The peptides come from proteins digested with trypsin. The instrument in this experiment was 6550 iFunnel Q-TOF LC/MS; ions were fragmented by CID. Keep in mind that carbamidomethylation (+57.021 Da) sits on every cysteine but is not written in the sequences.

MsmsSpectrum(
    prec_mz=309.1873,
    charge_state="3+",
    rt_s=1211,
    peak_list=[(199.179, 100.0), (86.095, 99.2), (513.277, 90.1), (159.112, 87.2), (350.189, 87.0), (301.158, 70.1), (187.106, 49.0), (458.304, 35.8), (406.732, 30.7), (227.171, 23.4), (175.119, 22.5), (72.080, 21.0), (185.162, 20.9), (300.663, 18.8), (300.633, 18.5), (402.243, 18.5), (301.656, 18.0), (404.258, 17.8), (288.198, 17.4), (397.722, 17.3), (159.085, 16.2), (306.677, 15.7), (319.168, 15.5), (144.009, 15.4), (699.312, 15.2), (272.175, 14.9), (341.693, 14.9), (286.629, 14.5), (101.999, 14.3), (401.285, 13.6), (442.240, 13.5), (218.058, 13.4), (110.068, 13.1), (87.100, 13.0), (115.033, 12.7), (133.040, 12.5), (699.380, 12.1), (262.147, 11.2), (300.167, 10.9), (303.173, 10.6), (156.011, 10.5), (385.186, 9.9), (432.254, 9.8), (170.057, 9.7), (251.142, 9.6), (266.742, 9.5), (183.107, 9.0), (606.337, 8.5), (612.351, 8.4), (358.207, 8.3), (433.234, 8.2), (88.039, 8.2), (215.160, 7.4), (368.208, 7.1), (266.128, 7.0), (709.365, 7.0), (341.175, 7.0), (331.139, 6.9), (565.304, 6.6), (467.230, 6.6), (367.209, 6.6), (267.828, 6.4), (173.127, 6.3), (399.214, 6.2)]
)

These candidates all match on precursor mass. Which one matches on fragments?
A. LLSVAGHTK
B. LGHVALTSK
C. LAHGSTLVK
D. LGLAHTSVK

A (LLSVAGHTK). Totals of matched b and y ions: 8 for A, 1 for B, 1 for C and 1 for D.

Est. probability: 98%
Assignments: 72.080 (Imm-V), 86.095 (Imm-L/I), 87.100 (Imm-L/I 13C), 199.179 (a2), 227.171 (b2), 306.677 (y6 2+), 350.189 (y7 2+), 367.209 (y3-H2O), 397.722 (y8-H2O 2+), 406.732 (y8 2+), 442.240 (y4), 513.277 (y5), 612.351 (y6), 699.380 (y7)